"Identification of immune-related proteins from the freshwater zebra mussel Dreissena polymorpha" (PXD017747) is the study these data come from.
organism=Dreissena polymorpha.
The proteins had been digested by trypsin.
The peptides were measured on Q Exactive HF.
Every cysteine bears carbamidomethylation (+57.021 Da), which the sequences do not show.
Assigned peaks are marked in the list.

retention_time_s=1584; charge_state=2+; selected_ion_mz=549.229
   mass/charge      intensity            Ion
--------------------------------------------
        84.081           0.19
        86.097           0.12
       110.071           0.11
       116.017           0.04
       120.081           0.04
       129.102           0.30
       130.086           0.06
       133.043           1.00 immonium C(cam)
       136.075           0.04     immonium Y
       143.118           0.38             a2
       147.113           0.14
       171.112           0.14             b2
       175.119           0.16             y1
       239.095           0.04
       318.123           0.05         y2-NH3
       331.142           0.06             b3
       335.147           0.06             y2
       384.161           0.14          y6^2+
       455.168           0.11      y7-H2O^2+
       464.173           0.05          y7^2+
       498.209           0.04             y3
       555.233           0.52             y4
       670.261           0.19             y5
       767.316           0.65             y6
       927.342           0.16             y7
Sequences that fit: {"AVCPDGYCR": "99%"}
Backbone bonds with an ion: 7 of 8; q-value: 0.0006; Precursor neutral mass: 1096.443 Da; Specificity: one end was not made by the enzyme; Stretches of unproven order: A1-V2